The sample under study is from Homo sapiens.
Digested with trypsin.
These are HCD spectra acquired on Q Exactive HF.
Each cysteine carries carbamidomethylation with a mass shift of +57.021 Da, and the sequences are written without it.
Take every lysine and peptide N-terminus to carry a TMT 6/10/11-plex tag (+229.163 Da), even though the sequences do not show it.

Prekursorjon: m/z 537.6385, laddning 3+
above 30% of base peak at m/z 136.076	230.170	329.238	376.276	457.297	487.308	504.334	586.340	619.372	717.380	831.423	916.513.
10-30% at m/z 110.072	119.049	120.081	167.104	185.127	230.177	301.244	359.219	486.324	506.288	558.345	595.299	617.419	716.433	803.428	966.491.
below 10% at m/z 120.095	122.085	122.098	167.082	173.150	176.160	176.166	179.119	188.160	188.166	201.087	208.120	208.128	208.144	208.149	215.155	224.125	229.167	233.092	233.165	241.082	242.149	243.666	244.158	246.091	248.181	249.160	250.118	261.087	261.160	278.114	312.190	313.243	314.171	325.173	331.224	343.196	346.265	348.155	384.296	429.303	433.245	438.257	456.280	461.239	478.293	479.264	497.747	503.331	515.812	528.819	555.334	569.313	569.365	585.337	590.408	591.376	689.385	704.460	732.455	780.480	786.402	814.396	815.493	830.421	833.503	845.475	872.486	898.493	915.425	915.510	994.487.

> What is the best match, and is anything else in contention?
VQEMNYIQK
Certainty: confident, 99%

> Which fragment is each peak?
136.076 [imm(Y)], 230.170 [tag ion], 242.149 [internal-IQ], 244.158 [y(2)-17^2+], 246.091 [internal-MN], 250.118 [internal-NY-28], 278.114 [internal-NY], 301.244 [a(1)], 329.238 [b(1)], 376.276 [y(1)], 429.303 [a(2)], 457.297 [b(2)], 486.324 [y(2)-18], 487.308 [y(2)-17], 504.334 [y(2)], 558.345 [a(3)], 569.313 [b(3)-17], 586.340 [b(3)], 617.419 [y(3)], 689.385 [a(4)], 717.380 [b(4)], 780.480 [y(4)], 803.428 [a(5)], 814.396 [b(5)-17], 831.423 [b(5)], 966.491 [a(6)], 994.487 [b(6)]

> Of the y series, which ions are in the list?
y1, y2, y3 and y4.